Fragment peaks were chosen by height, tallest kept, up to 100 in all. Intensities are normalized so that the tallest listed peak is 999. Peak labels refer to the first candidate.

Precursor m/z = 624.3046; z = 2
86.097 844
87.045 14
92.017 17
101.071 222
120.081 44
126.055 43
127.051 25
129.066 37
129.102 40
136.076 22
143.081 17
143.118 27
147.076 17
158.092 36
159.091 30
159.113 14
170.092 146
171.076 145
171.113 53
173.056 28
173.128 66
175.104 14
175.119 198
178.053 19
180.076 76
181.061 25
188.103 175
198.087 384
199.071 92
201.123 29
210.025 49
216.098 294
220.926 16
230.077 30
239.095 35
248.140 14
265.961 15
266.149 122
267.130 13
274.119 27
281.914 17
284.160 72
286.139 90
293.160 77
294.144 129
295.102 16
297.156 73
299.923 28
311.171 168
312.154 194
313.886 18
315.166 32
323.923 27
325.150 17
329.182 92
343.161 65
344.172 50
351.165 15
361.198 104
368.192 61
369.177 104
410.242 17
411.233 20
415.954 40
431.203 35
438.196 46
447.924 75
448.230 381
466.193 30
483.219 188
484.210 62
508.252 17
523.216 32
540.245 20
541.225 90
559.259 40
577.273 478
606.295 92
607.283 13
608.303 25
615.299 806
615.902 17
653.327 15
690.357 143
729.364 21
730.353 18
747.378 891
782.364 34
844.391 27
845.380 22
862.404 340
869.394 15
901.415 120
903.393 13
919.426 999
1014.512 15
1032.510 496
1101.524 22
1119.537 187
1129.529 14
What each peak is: y8 919.426 | y6 747.378 | immonium L/I 86.097 | parent-H2O^2 615.299 | y9 1032.510 | y4 577.273 | b2-H2O 198.087 | y3 448.230 | y7 862.404 | b2 216.098 | a1 101.071 | y1 175.119 | b3-NH3 312.154 | b5-H2O 483.219 | y10 1119.537 | a2 188.103 | b3-H2O 311.171 | y5 690.357 | y8-H2O 901.415 | b4-NH3 369.177 | y2 361.198 | b3 329.182 | b2-NH3 199.071 | internal-LGD 286.139 | b6-NH3 541.225 | internal-SL-CO 173.128 | internal-LGDG 343.161 | b4-H2O 368.192 | internal-LG 171.113 | y2-NH3 344.172 | y4-H2O 559.259 | y1-NH3 158.092 | y3-NH3 431.203 | b8-H2O 782.364 | internal-GDG 230.077 | immonium W 159.091 | internal-SL 201.123 | internal-GD 173.056 | internal-LG-CO 143.118 | internal-SW 274.119 | y7-H2O 844.391 | y7-NH3 845.380 | y10-H2O 1101.524 | y6-H2O 729.364 | b6-H2O 540.245 | y6-NH3 730.353 | b9-H2O 869.394 | b7-H2O 653.327
Sequences that fit:
  QSLGDGLESWR: 99%
PTMs: none; Molecular formula: C53H82N16O19; Theoretical neutral mass: 1246.5942 Da; Precursor error: +0.3 ppm; Intensity explained: 81%; Bonds covered: 10 of 10; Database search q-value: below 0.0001; Residues the ladder does not order: none

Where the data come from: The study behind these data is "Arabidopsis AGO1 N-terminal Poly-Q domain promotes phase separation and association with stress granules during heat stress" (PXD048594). Source species: Arabidopsis thaliana. GFP-AGO1 was immunoprecipitated from Arabidopsis seedlings after 1 h heat stress at 37°C and its interacting proteins were identified by mass spectrometry. Enrichment was measured against Col-0 and GFP-only control IPs. Sample conditions: material: seedlings, GFP immunoprecipitate. The digesting enzyme was trypsin. What were the spectra measured on? Q Exactive Plus.